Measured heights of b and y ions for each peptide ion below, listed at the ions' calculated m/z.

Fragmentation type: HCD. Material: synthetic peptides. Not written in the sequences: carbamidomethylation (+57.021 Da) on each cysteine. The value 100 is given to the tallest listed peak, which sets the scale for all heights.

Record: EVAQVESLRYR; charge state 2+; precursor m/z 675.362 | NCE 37
[175.119,100] (y1)|[229.118,36] (b2)|[300.155,13] (b3)|[338.182,11] (y2)|[461.759,11] (y7++)|[525.788,11] (y8++)|
[561.307,16] (y9++)|[610.841,23] (y10++)|[922.510,12] (y7)|[1121.606,10] (y9)

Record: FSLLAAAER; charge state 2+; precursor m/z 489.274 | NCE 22
[175.119,2] (y1)|[235.108,27] (b2)|[304.162,3] (y2)|[348.192,25] (b3)|[372.224,16] (y7++)|[375.199,13] (y3)|
[415.740,1] (y8++)|[446.236,41] (y4)|[461.276,14] (b4)|[517.273,100] (y5)|[532.313,6] (b5)|[603.350,2] (b6)|
[630.357,64] (y6)|[743.441,41] (y7)|[830.473,17] (y8)

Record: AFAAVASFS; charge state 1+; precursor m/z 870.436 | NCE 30
[219.113,22] (b2)|[253.118,7] (y2)|[290.150,96] (b3)|[340.150,4] (y3)|[361.187,100] (b4)|[411.187,3] (y4)|
[460.255,36] (b5)|[510.256,2] (y5)|[531.293,9] (b6)|[618.325,5] (b7)

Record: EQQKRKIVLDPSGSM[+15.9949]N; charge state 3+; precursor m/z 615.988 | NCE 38
[133.061,41] (y1)|[258.108,13] (b2)|[280.096,18] (y2)|[367.128,5] (y3)|[386.167,3] (b3)|[399.733,5] (b6++)|
[424.150,2] (y4)|[456.275,10] (b7++)|[505.809,21] (b8++)|[562.351,25] (b9++)|[608.234,5] (y6)|[619.864,100] (b10++)|
[668.391,10] (b11++)|[670.363,6] (b5)|[711.907,17] (b12++)|[740.418,28] (b13++)|[783.934,30] (b14++)|[798.458,5] (b6)|
[857.451,2] (b15++)|[911.542,6] (b7)|[1010.611,9] (b8)|[1123.695,6] (b9)|[1238.722,25] (b10)

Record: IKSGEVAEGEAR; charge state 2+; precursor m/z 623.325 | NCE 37
[175.119,9] (y1)|[242.186,11] (b2)|[246.156,22] (y2)|[329.218,4] (b3)|[432.220,15] (y4)|[561.263,6] (y5)|
[566.783,21] (y11++)|[632.300,19] (y6)|[731.368,19] (y7)|[860.411,5] (y8)|[917.432,24] (y9)|[1004.464,100] (y10)|
[1132.559,3] (y11)

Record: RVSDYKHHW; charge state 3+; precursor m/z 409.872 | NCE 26
[205.097,11] (y1)|[240.111,3] (y3++)|[304.159,3] (y4++)|[342.156,11] (y2)|[343.209,1] (b3)|[385.690,82] (y5++)|
[443.730,4] (b7++)|[458.236,100] (b4)|[479.215,17] (y3)|[512.260,30] (b8++)|[607.310,5] (y4)|[621.299,8] (b5)|
[749.394,5] (b6)|[886.453,3] (b7)